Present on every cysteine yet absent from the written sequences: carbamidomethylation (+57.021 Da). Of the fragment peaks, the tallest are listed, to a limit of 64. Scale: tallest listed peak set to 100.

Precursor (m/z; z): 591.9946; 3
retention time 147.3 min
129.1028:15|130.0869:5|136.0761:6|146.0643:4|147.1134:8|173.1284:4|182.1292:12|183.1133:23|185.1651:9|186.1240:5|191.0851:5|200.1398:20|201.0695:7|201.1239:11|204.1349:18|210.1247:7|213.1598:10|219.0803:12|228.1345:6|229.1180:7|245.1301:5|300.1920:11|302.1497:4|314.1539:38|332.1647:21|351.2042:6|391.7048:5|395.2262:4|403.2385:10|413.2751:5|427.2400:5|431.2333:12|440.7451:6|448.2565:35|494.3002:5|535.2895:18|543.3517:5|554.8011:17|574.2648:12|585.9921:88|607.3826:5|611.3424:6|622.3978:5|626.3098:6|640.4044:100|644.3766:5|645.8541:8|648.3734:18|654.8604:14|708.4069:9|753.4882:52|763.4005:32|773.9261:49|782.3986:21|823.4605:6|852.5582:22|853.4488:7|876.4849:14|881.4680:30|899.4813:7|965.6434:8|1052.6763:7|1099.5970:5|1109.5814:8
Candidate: QVMQRVGVIDLSPFGK
Probability: 99%
Chemical formula: C79H132N22O22S; Calculated monoisotopic mass: 1772.9607 Da; Intensity explained: 59%; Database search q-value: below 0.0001; Protein match: Dimethylglycine dehydrogenase, mitochondrial (Dmgdh, Q9DBT9); Residues: 517-532; Order taken from the database: R5-V8
Explained peaks: y1-H2O 129.1028, y1-NH3 130.0869, y1 147.1134, internal LS-CO 173.1284, internal LS-H2O 183.1133, internal VI-CO 185.1651, y2-H2O 186.1240, a2 200.1398, internal LS 201.1239, y2 204.1349, b2-H2O 210.1247, internal VI 213.1598, b2 228.1345, internal ID 229.1180, internal PF 245.1301, internal PFG 302.1497, y3 351.2042, b7-NH3++ 391.7048, y4-NH3 431.2333, b8-H2O++ 440.7451, y4 448.2565, y5 535.2895, b10-H2O++ 554.8011, precursor-H2O+++ 585.9921, b11-H2O++ 611.3424, b5-NH3 626.3098, y12++ 644.3766, y6 648.3734, b12-H2O++ 654.8604, y13++ 708.4069, y7 763.4005, y14++ 773.9261, b7-NH3 782.3986, y15++ 823.4605, y8 876.4849, b8-NH3 881.4680, b10-NH3 1109.5814
Probable second peptide in the scan: MSLVLPPTVVK (2+, m/z 592.36): b2 219.0803, b3 332.1647, y5 543.3517, y6 640.4044, y7 753.4882, y8 852.5582, y9 965.6434, y10 1052.6763

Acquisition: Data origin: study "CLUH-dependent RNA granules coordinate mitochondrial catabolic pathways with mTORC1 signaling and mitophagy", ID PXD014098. Source organism: Mus musculus. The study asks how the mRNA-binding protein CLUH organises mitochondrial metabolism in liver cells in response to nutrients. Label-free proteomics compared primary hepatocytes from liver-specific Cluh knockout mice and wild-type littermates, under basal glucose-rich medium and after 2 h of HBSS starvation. Cleavage enzyme: trypsin. Instrument: Q Exactive (fragmentation by HCD).